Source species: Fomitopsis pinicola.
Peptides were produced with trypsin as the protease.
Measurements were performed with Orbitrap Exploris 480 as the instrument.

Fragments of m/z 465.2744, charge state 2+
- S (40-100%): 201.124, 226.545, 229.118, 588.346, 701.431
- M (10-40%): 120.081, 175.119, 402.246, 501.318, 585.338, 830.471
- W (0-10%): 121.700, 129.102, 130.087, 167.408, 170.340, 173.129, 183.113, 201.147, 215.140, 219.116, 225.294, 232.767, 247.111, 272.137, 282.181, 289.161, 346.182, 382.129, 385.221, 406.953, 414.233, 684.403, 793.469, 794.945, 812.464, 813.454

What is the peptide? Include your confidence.
VELSVLNR
Confidence in the match: secure, 99%

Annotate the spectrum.
y1 175.119; a2 201.124; b2 229.118; y2-NH3 272.137; y2 289.161; y3-NH3 385.221; y3 402.246; int(SVLN) 414.233; y4 501.318; y5 588.346; y6-NH3 684.403; y6 701.431; y7-H2O 812.464; y7 830.471

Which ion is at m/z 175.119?
The ion y1 gives the peak at m/z 175.119; it corresponds to the last residue (R), charge 1+.

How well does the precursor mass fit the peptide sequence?
The theoretical m/z is 465.2744, which gives an error of +0.1 ppm.